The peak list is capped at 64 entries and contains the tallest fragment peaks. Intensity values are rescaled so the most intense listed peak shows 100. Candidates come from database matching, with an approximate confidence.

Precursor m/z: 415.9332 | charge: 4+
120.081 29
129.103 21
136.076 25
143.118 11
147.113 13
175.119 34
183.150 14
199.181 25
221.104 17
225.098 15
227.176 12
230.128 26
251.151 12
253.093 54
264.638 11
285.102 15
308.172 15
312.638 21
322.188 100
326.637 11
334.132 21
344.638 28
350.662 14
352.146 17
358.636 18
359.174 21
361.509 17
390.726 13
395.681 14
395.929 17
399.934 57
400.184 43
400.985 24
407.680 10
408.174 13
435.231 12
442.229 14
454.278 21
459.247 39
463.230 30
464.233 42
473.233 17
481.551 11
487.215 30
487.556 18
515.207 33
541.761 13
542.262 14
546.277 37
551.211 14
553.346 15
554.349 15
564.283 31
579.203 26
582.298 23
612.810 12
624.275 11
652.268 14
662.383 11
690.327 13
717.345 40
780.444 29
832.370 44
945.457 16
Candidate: HM[Oxidation]MYHLDGNSHFR
Posterior probability: 95%
Competing matches: HMM[Oxidation]YHLDGNSHFR (confidence 5%)
PTMs: oxidation on M2
Precursor error: +0.1 ppm
Bonds covered: 9 of 12
Species: Homo sapiens
Identified fragments (best match):
mz,ion
120.081,immonium F
136.076,immonium Y
175.119,y1
221.104,b2-CH4SO
225.098,internal SH
230.128,y3 2+
251.151,internal HL
264.638,y4-H2O 2+
285.102,b2
322.188,y2
350.662,y6-NH3 2+
352.146,b3-CH4SO
358.636,b5 2+
359.174,y6 2+
361.509,y9 3+
399.934,parent-CH4SO 4+
400.184,internal LDGN
407.680,y7-H2O 2+
408.174,y7-NH3 2+
459.247,y3
464.233,y8-H2O 2+
473.233,y8 2+
515.207,b4-CH4SO
541.761,y9 2+
542.262,y9 2+ 13C
546.277,y4
551.211,a4
579.203,b4
652.268,b5-CH4SO
717.345,y6
832.370,y7
945.457,y8

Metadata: Material from Homo sapiens was analysed. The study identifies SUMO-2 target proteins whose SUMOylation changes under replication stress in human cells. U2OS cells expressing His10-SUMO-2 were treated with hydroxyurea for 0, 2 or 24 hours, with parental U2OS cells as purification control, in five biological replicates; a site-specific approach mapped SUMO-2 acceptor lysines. Recorded for this sample: strain: U2OS; treatment: hydroxyurea; time: 24 h; extract: His10-SUMO-2 conjugate purification (denaturing). Proteins were proteolysed with trypsin. Fragment ions were generated by HCD.